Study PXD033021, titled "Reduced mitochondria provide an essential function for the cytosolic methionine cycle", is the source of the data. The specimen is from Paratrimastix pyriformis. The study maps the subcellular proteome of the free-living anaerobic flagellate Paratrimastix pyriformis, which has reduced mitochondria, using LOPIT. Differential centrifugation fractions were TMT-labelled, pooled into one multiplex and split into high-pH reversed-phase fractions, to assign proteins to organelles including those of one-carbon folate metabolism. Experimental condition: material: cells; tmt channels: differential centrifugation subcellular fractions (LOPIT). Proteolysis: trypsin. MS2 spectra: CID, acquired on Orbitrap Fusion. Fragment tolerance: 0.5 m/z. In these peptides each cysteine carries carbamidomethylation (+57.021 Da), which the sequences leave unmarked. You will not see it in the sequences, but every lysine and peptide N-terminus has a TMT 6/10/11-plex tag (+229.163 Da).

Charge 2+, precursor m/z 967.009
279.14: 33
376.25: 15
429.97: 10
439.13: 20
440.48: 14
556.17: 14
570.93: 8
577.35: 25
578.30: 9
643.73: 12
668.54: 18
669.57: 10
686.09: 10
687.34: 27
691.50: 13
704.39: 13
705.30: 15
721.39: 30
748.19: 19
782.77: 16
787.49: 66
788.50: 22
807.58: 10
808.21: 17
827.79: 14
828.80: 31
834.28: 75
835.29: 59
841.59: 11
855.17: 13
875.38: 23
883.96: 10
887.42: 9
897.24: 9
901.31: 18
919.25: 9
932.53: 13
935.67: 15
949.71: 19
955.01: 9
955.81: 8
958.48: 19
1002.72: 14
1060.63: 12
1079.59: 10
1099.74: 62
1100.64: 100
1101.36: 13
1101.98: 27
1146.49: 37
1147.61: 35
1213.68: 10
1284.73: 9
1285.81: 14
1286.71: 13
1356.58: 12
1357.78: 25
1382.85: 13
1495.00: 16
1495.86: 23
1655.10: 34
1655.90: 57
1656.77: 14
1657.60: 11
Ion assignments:
279.14 → y2
439.13 → y3
577.35 → b3
578.30 → b3 13C
787.49 → b5
788.50 → b5 13C
834.28 → y8
887.42 → y9-18
1099.74 → b9
1146.49 → y12
1356.58 → y14
Likeliest peptide: VTFPISGPAPGGALCPY
Match probability: 85%
Competing matches: n/a
Modifications: only the fixed ones | Calculated monoisotopic mass: 1932.0018 Da | Matched intensity: 27% | Protein: DNA double-strand break repair Rad50 ATPase (PAPYR_7338, A0ABQ8UHA0) | Protein positions: 2049-2065 | Species: Paratrimastix pyriformis | Neutral mass: 1932.003 Da | Cleavage: one end was not made by the enzyme | Order taken from the database: V1-F3, P4-I5, S6-A9, P10-L14, P16-Y17